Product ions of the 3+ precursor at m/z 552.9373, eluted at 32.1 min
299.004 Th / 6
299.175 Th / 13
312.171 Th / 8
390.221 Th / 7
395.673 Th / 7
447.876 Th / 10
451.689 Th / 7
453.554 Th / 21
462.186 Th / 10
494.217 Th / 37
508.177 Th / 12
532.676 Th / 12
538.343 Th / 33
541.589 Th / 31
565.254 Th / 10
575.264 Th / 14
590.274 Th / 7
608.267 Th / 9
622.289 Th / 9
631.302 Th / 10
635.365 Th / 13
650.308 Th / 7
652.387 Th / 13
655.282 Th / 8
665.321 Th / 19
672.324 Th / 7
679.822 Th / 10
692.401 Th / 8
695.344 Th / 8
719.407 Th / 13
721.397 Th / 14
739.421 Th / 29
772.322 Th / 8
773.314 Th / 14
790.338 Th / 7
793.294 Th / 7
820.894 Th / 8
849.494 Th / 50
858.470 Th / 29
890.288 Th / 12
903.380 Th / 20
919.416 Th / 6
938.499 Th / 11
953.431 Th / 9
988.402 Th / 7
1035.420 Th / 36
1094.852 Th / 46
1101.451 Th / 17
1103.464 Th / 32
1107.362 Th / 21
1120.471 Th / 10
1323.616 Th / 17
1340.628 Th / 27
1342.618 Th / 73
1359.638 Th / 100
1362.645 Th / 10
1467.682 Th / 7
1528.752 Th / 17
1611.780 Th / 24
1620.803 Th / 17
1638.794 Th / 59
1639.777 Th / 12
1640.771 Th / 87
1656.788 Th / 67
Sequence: QGLPILDQSNLLHR + an iron(III) ion in place of three protons (+52.911 Da) (site open)
Estimated confidence: probable, 90%
Organism: Periconia digitata | Measured neutral mass: 1655.790 Da
Assigned peaks:
299.004 Th / 6 "?"
299.175 Th / 13 "b3"
312.171 Th / 8 "?"
390.221 Th / 7 "?"
395.673 Th / 7 "?"
447.876 Th / 10 "?"
451.689 Th / 7 "?"
453.554 Th / 21 "y11^3"
462.186 Th / 10 "?"
494.217 Th / 37 "?"
508.177 Th / 12 "?"
532.676 Th / 12 "?"
538.343 Th / 33 "y4"
541.589 Th / 31 "?"
565.254 Th / 10 "?"
575.264 Th / 14 "?"
590.274 Th / 7 "?"
608.267 Th / 9 "?"
622.289 Th / 9 "y10-18^2"
631.302 Th / 10 "y10^2"
635.365 Th / 13 "y5-17"
650.308 Th / 7 "?"
652.387 Th / 13 "y5"
655.282 Th / 8 "?"
665.321 Th / 19 "?"
672.324 Th / 7 "?"
679.822 Th / 10 "y11^2"
692.401 Th / 8 "?"
695.344 Th / 8 "?"
719.407 Th / 13 "?"
721.397 Th / 14 "y6-18"
739.421 Th / 29 "y6"
772.322 Th / 8 "b7-18"
773.314 Th / 14 "b7-17"
790.338 Th / 7 "b7"
793.294 Th / 7 "?"
820.894 Th / 8 "?"
849.494 Th / 50 "?"
858.470 Th / 29 "?"
890.288 Th / 12 "?"
903.380 Th / 20 "?"
919.416 Th / 6 "?"
938.499 Th / 11 "?"
953.431 Th / 9 "?"
988.402 Th / 7 "b9-17"
1035.420 Th / 36 "y8"
1094.852 Th / 46 "?"
1101.451 Th / 17 "b10-18"
1103.464 Th / 32 "?"
1107.362 Th / 21 "?"
1120.471 Th / 10 "?"
1323.616 Th / 17 "?"
1340.628 Th / 27 "y11-18"
1342.618 Th / 73 "?"
1359.638 Th / 100 "?"
1362.645 Th / 10 "?"
1467.682 Th / 7 "?"
1528.752 Th / 17 "y13"
1611.780 Th / 24 "?"
1620.803 Th / 17 "?"
1638.794 Th / 59 "?"
1639.777 Th / 12 "?"
1640.771 Th / 87 "?"
1656.788 Th / 67 "?"

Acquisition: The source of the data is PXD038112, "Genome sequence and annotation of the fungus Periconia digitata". Sample origin: Periconia digitata. Conditions of this sample: strain: Y3 (CNCM I-4278); material: mycelium. The sample was digested using trypsin. The mass spectrometer used for acquisition was timsTOF Pro.